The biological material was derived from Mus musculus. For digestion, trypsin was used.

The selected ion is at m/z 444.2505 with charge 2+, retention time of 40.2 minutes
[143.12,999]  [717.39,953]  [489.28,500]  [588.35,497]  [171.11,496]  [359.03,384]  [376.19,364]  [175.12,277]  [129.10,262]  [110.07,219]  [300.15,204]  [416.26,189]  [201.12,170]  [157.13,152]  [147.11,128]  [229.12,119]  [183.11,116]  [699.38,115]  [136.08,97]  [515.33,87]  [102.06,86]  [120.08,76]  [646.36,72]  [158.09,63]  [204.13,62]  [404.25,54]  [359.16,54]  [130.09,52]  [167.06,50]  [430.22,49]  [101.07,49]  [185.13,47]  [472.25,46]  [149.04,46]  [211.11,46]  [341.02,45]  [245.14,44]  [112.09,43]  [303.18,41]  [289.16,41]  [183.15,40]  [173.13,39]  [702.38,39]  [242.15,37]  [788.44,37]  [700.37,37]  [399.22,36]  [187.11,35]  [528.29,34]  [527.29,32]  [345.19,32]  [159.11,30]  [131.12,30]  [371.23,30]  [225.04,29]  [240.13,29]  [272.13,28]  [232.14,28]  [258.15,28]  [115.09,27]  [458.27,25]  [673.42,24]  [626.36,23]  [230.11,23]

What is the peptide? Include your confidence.
1. AVEVISNR | 99%

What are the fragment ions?
102.06,imm. E
112.09,imm. R-NH3
143.12,a2
158.09,y1-NH3
171.11,b2
173.13,int(IS-CO)
175.12,y1
183.11,int(IS-H2O)
201.12,int(IS)
211.11,int(VE-H2O)
229.12,int(VE)
245.14,y4++
272.13,y2-NH3
289.16,y2
300.15,b3
359.16,y3-NH3
376.19,y3
399.22,b4
472.25,y4-NH3
489.28,y4
588.35,y5
699.38,y6-H2O
717.39,y6

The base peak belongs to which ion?
The peak at m/z 143.12 is the ion a2, which here means the first 2 residues (AV), charge 1+, minus CO.